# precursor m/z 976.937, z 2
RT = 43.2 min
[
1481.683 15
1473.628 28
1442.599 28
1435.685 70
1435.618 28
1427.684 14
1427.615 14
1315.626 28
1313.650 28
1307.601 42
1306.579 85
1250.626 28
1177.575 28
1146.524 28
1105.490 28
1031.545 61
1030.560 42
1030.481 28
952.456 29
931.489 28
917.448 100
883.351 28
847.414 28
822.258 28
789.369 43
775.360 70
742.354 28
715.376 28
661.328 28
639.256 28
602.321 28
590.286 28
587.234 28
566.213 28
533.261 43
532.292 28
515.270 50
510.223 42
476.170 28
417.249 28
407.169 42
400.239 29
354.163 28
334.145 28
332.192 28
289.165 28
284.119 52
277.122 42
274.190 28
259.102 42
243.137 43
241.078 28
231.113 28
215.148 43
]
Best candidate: IEFEEC[+57.0215]DIAANEDNRK [high, 90%]
Modifications: carbamidomethylation on C6
Elemental formula: C80H125N23O32S
Explained intensity: 16%
Bonds covered: 6 of 15
Neutral mass: 1951.859 Da
Order not shown by the fragments: I1-E2, F3-I8, N14-K16
Peak labels: 243.14 -> b2+, 417.25 -> y3+, 532.29 -> y4+, 661.33 -> y5+, 775.36 -> y6+, 917.45 -> y8+

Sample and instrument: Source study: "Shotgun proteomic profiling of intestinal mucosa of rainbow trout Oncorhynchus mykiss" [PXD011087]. The sample was prepared from Oncorhynchus mykiss. Sample details: material: posterior intestinal mucosa; treatment: Yersinia ruckeri biotype 2 (A7959-11) bath exposure; time: 3 days post exposure; extract: FASP tryptic digest. Cleaved with trypsin. Source instrument: TripleTOF 5600.